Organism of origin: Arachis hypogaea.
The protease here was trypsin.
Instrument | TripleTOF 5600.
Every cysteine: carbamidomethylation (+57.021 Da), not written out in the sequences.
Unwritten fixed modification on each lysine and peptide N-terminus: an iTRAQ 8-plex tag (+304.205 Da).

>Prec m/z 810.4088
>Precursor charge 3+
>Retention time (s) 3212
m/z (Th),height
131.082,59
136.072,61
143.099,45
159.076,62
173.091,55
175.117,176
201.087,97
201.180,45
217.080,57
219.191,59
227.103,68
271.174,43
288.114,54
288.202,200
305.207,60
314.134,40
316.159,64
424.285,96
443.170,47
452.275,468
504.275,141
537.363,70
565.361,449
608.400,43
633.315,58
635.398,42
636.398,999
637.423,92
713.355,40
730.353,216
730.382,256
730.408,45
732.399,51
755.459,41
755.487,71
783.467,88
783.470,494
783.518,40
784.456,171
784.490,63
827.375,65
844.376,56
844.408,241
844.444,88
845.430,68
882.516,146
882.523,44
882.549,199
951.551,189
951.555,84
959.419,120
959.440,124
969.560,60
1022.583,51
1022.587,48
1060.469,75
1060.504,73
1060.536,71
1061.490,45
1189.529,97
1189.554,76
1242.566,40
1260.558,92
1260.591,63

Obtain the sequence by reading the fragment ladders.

Precursor m/z = 810.4088, charge = 3+, neutral mass = 2428.205 Da.

For the y series, read from the C-terminus and start from water plus a proton (19.018):
y1 175.117: +156.099 = R
y2 288.202: +113.085 = L/I
y4 504.275: +216.073 = a gap that fits D + T, or E + S (order open)
y5 633.315: +129.040 = E
y6 730.382: +97.067 = P
y7 844.408: +114.026 = N
y8 959.440: +115.032 = D
y9 1060.504: +101.064 = T
y10 1189.529: +129.025 = E
y11 1260.558: +71.029 = A
Step from the last y ion to MH+: 1168.65 = an unread stretch

In the b series, reading runs from the N-terminus and begins at a proton (1.007):
b1 452.275: +451.268 = F with the terminal +304.21
b2 565.361: +113.086 = L/I
b3 636.398: +71.037 = A
b4 783.470: +147.072 = F
b5 882.549: +99.079 = V

b 882.549 plus y 1260.558 differs from the neutral mass plus two protons by 287.11 = a gap that fits T + W (order open)

The steps fix FLAFV[287.11 Da]AETDNPE[216.073 Da]LR, where a mass stands for residues that they leave open. L = Leu or Ile.

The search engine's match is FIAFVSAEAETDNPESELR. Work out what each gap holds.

SAE accounts for the 287.11 gap (calc. 287.112).
SE accounts for the 216.073 gap (calc. 216.075).
The whole peptide comes to 2428.206 Da, against 2428.205 measured.

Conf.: 0.99
Peak identities:
* 131.082 = internal SA-CO
* 159.076 = internal SA
* 173.091 = internal AE-CO
* 175.117 = y1
* 201.087 = internal AE
* 217.080 = internal TD
* 227.103 = internal PE
* 271.174 = y2-NH3
* 288.202 = y2
* 314.134 = internal PES
* 424.285 = a1
* 452.275 = b1
* 504.275 = y4
* 537.363 = a2
* 565.361 = b2
* 608.400 = a3
* 633.315 = y5
* 636.398 = b3
* 713.355 = y6-NH3
* 730.382 = y6
* 783.470 = b4
* 827.375 = y7-NH3
* 844.408 = y7
* 882.549 = b5
* 951.555 = b6-H2O
* 959.440 = y8
* 969.560 = b6
* 1022.587 = b7-H2O
* 1060.504 = y9
* 1189.529 = y10
* 1242.566 = y11-H2O
* 1260.558 = y11